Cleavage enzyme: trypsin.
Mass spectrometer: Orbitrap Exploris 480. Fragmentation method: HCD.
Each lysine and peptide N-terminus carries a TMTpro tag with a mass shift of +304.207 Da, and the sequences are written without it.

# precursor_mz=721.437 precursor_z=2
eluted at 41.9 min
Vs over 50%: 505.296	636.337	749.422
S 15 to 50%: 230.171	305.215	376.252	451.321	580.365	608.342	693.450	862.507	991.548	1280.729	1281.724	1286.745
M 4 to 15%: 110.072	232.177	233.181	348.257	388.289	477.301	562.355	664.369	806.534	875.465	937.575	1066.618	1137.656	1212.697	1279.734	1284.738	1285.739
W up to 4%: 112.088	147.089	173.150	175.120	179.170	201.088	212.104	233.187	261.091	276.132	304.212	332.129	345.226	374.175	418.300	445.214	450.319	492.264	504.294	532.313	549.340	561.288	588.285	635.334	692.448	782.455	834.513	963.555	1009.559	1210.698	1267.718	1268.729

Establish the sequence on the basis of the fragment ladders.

Precursor m/z 721.437 at 2+ works out to 1440.859 Da neutral mass.

With water plus a proton (19.018) as the starting point, the y ladder from the C-terminus reads:
y1 451.321: +432.303 = K(+304.21)
y2 580.365: +129.044 = E
y3 693.450: +113.085 = L/I
y4 806.534: +113.084 = L/I
y5 937.575: +131.041 = M
y6 1066.618: +129.043 = E
Last y -> MH+ (whole peptide): 375.25 = A with the terminal +304.21

b ladder, read from the N-terminal end, beginning with a proton (1.007):
b1 376.252: +375.245 = A with the terminal +304.21
b2 505.296: +129.044 = E
b3 636.337: +131.041 = M
b4 749.422: +113.085 = L/I
b5 862.507: +113.085 = L/I
b6 991.548: +129.041 = E
Gap between the last b ion and the whole peptide (MH+, less water): 432.31 = K(+304.21)

AEMIIEK, calculated mass 1440.851 Da, is the peptide that was matched. The steps do not tell L from I, so the letters chosen there are not shown by the ladders.

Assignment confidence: very high, 99%
Explained peaks: y1 = 451.321 | y2 = 580.365 | y3 = 693.450 | y4 = 806.534 | y5 = 937.575 | y6 = 1066.618 | b1 = 376.252 | b2 = 505.296 | b3 = 636.337 | b4 = 749.422 | b5 = 862.507 | b6 = 991.548 | y2-H2O = 562.355 | a1 = 348.257 | a2 = 477.301 | a3 = 608.342 | a5 = 834.513 | a6 = 963.555 | int EM = 261.091 | int EMI = 374.175 | tag ion = 305.215